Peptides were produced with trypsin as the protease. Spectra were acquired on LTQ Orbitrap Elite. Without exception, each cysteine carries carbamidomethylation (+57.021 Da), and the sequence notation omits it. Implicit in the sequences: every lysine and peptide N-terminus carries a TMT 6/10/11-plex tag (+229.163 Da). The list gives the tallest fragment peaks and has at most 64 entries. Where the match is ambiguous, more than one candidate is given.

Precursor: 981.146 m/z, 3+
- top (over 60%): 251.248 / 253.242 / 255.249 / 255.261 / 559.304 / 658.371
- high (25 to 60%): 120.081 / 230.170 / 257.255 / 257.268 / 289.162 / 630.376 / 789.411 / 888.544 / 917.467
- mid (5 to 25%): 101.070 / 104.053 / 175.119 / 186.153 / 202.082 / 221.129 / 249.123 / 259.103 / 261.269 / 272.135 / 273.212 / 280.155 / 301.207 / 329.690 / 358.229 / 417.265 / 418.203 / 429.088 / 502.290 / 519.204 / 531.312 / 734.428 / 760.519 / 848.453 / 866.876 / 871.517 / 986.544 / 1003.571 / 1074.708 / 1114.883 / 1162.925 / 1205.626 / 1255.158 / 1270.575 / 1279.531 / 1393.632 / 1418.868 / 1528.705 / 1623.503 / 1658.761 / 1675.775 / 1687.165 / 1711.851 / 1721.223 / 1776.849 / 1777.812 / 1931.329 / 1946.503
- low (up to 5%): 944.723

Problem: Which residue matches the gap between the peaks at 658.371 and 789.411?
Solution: The gap equals 131.040 and corresponds to methionine (M), which has a residue mass of 131.040.

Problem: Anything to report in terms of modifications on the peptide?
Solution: Modifications to report: none.

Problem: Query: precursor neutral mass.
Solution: 2940.416 Da, from (m/z − 1.00728) × 3.

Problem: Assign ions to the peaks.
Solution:
y1	175.119
y2	289.162
y3	418.203
y5	888.544
y6	1003.571
y6(2+)	502.290
y8	1205.626
y11	1675.775
y12	1776.849
b1	301.207
b2	358.229
b4	559.304
b5	658.371
b6	789.411
b7	917.467
y2-NH3	272.135
y5-NH3	871.517
y6-NH3	986.544
y11-NH3	1658.761
a1	273.212
a3	417.265
a4	531.312
a5	630.376
int SN	202.082
int TF-CO	221.129
int TF	249.123
int GSN	259.103
Imm-Q	101.070
Imm-M	104.053
Imm-F	120.081
intact tag	230.170

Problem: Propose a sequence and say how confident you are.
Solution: AGSNVMQTFTFYCSDDKLENR (0.99)

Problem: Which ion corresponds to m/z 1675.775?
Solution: For m/z 1675.775, the assignment is y11: the last 11 residues (FYCSDDKLENR), charge 1+.

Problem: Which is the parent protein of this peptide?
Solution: Betaine-homocysteine methyltransferase (A0A3Q2E172), residues 73 to 93; number of other genes with the same peptide: 1.

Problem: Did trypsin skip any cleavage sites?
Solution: Yes, 1; the enzyme did not cut after K17.